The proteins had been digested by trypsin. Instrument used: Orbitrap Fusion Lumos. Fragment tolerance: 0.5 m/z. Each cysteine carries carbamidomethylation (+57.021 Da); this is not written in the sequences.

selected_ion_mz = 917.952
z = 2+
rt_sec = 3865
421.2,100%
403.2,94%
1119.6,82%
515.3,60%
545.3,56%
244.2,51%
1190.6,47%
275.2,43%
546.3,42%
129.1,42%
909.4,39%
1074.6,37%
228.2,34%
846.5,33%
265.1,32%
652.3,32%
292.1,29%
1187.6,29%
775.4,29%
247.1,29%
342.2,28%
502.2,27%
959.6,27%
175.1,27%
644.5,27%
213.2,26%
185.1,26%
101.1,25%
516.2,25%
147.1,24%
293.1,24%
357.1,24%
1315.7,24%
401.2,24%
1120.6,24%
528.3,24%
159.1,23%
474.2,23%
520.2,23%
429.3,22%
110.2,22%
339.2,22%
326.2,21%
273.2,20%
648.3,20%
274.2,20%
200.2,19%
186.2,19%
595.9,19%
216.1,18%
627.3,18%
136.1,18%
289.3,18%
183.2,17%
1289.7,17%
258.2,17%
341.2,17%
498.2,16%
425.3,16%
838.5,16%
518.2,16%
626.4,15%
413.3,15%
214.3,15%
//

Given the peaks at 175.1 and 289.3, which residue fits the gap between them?
They sit 114.2 apart, and that matches asparagine (N) (residue mass 114.0).

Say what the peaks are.
110.2 (Imm-H), 159.1 (Imm-W), 175.1 (y1), 273.2 (b3), 289.3 (y2), 342.2 (b4-H2O), 401.2 (y3-NH3), 498.2 (y4-NH3), 515.3 (y4), 516.2 (y4 isotope), 518.2 (a5), 595.9 (y10++), 627.3 (b6-H2O), 652.3 (y5), 838.5 (y6), 1119.6 (y9), 1120.6 (y9 isotope), 1190.6 (y10), 1289.7 (y11)

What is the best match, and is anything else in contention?
1) GNTSWVAPLAWHPENR - 99%

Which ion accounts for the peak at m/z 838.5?
The ion observed at m/z 838.5 is y6. It represents the last 6 residues (WHPENR), charge 1+.

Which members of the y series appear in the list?
y1, y2, y4, y5, y6, y9, y10 and y11.